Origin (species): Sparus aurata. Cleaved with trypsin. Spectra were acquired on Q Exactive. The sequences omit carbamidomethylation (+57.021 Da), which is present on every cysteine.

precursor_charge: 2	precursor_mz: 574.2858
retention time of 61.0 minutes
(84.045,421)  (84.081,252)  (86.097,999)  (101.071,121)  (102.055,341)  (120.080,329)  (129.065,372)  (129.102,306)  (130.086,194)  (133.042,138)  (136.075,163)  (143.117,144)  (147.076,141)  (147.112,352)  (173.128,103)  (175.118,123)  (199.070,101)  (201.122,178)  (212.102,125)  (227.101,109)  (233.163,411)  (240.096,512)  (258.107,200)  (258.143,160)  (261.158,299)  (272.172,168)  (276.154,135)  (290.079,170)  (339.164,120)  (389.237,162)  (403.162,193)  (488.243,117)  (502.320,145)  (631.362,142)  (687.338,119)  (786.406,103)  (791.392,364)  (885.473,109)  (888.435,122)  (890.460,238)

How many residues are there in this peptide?
Length: 9 residues.

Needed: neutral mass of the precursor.
Multiplying (m/z − 1.00728) by 2 gives a neutral mass of 1146.557 Da.

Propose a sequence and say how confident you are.
1) EQVCELLEK, probability 99%

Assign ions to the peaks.
* 84.045 = E-H2O immonium
* 84.081 = K-NH3 immonium
* 86.097 = L/I immonium
* 101.071 = Q immonium
* 102.055 = a1+
* 129.102 = y1-H2O+
* 130.086 = y1-NH3+
* 133.042 = C(cam) immonium
* 147.112 = y1+
* 240.096 = b2-H2O+
* 258.107 = b2+
* 258.143 = y2-H2O+
* 276.154 = y2+
* 290.079 = CE internal
* 339.164 = b3-H2O+
* 389.237 = y3+
* 403.162 = CEL internal
* 502.320 = y4+
* 631.362 = y5+
* 791.392 = y6+
* 890.460 = y7+

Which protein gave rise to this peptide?
Uncharacterized LOC115588455 (LOC115588455, A0A671TVD5), residues 181 to 189.

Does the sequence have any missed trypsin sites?
Count: 0.

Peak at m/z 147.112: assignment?
The signal at m/z 147.112 is annotated y1+: the last residue (K), charge 1+.

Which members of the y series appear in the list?
y1, y2, y3, y4, y5, y6 and y7.